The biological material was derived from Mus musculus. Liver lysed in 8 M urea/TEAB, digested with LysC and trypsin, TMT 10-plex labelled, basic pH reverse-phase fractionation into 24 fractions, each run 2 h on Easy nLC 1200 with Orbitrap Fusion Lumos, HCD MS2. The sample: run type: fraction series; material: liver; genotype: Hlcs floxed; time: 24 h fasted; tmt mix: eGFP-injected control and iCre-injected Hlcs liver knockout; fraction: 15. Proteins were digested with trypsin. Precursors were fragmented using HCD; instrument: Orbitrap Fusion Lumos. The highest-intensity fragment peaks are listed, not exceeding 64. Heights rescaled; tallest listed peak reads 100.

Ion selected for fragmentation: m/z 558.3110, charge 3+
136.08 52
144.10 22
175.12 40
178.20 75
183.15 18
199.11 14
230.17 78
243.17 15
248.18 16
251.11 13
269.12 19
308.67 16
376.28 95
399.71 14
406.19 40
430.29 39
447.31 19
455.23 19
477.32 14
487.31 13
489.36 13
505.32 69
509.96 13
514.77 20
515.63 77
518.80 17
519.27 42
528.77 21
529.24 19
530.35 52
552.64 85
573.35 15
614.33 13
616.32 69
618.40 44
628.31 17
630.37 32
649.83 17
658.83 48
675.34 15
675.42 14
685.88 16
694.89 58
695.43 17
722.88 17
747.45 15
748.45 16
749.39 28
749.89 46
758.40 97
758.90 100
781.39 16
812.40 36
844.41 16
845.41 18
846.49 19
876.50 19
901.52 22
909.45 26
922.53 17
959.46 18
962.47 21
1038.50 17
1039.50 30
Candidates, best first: {"ERENLRQEIEK(tmt)": "99%"}
PTMs: a TMT 6/10/11-plex tag on K11
Molecular formula: C67[13C]4H122N21[15N]O24
Share of listed intensity explained: 22%
Bonds covered: 6 of 10
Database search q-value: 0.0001
From protein: Desmoplakin (Dsp, E9Q557)
Protein positions: 1788-1798
Organism: Mus musculus
Neutral mass: 1671.911 Da
Residues the ladder does not order: E1-N4, L5-R6
Fragment assignments:
| m/z | ion |
|---|---|
| 376.28 | y1 |
| 505.32 | y2 |
| 618.40 | y3 |
| 747.45 | y4 |
| 529.24 | b4 |
| 399.71 | b6++ |
| 487.31 | y2-H2O |
| 269.12 | b2-NH3 |
| 781.39 | b6-NH3 |
| 909.45 | b7-NH3 |
| 455.23 | b7-NH3++ |
| 1038.50 | b8-NH3 |
| 230.17 | intact tag |